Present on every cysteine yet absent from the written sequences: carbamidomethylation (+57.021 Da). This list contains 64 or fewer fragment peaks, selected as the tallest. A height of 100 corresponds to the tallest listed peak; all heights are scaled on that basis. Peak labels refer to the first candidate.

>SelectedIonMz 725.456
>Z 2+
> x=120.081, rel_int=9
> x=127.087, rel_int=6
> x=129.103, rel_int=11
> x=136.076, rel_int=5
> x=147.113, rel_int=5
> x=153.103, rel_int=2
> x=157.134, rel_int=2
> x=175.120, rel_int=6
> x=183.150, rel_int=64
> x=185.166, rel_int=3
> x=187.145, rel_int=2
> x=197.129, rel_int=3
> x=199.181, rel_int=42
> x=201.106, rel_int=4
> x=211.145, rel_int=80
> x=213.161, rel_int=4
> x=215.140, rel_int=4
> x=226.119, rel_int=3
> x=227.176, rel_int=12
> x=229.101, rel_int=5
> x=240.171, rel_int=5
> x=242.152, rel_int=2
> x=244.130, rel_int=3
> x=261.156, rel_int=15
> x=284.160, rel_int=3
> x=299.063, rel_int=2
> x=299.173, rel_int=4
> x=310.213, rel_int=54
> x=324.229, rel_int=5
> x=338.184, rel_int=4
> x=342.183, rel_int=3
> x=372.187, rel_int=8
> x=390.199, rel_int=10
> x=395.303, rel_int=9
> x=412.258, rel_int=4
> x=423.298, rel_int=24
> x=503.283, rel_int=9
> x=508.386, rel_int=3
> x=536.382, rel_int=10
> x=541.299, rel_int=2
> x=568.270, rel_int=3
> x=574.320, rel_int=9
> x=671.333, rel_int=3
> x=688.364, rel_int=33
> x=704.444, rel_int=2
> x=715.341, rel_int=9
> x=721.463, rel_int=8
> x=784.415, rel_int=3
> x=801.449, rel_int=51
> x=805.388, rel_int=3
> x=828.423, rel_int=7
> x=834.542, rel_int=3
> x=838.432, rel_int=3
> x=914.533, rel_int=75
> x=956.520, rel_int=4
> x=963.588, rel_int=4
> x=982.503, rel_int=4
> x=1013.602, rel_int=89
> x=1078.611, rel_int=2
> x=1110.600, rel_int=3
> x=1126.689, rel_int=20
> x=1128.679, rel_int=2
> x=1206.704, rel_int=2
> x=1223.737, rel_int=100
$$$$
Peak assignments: 147.113: y1 +K; 261.156: y2 +N; 390.199: y3 +E; 503.283: y4 +L; 574.320: y5 +A; 688.364: y6 +N; 801.449: y7 +L; 914.533: y8 +I; 1013.602: y9 +V; 1126.689: y10 +L; 1223.737: y11 +P; 227.176: b2 +LI; 324.229: b3 +P; 536.382: b5 +LV; 129.103: y1-H2O; 244.130: y2-NH3; 372.187: y3-H2O; 671.333: y6-NH3; 784.415: y7-NH3; 1206.704: y11-NH3; 199.181: a2; 508.386: a5; 183.150: int(IP-CO); 185.166: int(LV-CO); 211.145: int(IP); 213.161: int(LV); 299.173: int(LNA); 310.213: int(PLV); 412.258: int(ILNA); 423.298: int(IPLV)
Putative peptide: LIPLVILNALENK
Certainty: 50%
Not ruled out: LIPLVILNAIENK, probability 50%

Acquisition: The analysed material came from Enterobacter cloacae. Sample conditions: strain: ATCC 23355; material: cell lysate; extract: streptavidin enrichment of click-labelled proteins. Cleavage enzyme: trypsin. Recorded on Q Exactive Plus. Note that fragments of known charge are reported as if singly charged.